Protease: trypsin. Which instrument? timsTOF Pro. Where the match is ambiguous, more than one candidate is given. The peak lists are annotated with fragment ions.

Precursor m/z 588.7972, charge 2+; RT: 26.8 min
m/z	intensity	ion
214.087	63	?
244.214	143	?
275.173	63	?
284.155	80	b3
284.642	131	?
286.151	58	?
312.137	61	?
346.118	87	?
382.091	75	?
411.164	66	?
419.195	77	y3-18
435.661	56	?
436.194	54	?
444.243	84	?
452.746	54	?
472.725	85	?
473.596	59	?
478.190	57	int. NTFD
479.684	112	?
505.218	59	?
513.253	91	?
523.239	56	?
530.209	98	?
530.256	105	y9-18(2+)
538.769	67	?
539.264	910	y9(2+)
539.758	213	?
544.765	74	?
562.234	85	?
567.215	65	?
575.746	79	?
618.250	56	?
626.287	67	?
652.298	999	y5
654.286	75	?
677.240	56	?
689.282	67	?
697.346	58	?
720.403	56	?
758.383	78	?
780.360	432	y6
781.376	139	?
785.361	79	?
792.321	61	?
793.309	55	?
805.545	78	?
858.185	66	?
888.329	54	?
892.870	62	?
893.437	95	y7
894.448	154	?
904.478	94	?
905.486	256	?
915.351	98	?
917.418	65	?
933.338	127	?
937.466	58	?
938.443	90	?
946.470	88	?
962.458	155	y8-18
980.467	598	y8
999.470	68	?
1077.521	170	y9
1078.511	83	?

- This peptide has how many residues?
  10 residues in total.

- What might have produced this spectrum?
  VPSLQNTFDR (99%)

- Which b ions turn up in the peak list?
  b3.

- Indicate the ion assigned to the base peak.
  The peak at m/z 652.298 is y5: the last 5 residues (NTFDR), charge 1+.

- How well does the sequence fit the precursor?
  That is an error of -11.6 ppm, since the calculated m/z is 588.8040.